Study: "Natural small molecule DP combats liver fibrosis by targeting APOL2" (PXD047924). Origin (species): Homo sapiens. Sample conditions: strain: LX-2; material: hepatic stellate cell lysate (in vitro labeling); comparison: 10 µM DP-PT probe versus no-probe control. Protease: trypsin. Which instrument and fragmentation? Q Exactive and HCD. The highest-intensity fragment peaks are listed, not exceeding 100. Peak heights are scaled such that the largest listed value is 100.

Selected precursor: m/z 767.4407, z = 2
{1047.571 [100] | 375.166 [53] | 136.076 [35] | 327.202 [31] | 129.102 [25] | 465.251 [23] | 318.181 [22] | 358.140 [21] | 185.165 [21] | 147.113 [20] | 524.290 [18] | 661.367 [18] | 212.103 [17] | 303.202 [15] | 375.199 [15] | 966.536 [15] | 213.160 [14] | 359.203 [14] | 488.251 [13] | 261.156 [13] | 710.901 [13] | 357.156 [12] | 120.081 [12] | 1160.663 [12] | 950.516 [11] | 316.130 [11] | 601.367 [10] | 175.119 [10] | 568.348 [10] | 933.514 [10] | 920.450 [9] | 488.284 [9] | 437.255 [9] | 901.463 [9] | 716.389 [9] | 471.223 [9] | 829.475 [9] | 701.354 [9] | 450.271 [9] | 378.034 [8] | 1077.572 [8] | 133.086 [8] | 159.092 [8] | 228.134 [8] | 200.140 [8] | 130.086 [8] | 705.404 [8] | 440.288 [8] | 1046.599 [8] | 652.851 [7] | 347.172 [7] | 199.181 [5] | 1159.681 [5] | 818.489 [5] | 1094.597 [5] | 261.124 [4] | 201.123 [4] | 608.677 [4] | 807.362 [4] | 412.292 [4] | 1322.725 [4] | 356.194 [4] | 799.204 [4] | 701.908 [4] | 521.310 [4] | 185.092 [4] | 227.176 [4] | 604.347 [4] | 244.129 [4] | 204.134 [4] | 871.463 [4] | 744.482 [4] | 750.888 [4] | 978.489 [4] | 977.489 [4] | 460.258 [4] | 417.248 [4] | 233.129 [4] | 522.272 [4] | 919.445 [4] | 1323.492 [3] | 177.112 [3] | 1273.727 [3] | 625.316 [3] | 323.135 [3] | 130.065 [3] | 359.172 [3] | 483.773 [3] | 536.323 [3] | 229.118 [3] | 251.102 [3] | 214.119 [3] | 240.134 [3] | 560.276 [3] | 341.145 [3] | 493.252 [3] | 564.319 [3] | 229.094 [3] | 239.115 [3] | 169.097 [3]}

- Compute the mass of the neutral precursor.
  1532.867 Da, found by subtracting 1.00728 from the m/z and multiplying the difference by 2.

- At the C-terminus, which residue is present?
  K, lysine.

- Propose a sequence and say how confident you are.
    LVNLQHLDLLNNK	secure, 99%

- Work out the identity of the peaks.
  * 147.113 = y1
* 261.156 = y2
* 375.199 = y3
* 488.284 = y4
* 601.367 = y5
* 716.389 = y6
* 829.475 = y7
* 966.536 = y8
* 483.773 = y8^2
* 1094.597 = y9
* 604.347 = y10^2
* 661.367 = y11^2
* 710.901 = y12^2
* 213.160 = b2
* 327.202 = b3
* 440.288 = b4
* 568.348 = b5
* 705.404 = b6
* 818.489 = b7
* 933.514 = b8
* 1046.599 = b9
* 1159.681 = b10
* 1273.727 = b11
* 129.102 = y1-H2O
* 130.086 = y1-NH3
* 244.129 = y2-NH3
* 1077.572 = y9-NH3
* 652.851 = y11-NH3^2
* 185.165 = a2
* 412.292 = a4
* 356.194 = internal-NLQ
* 493.252 = internal-NLQH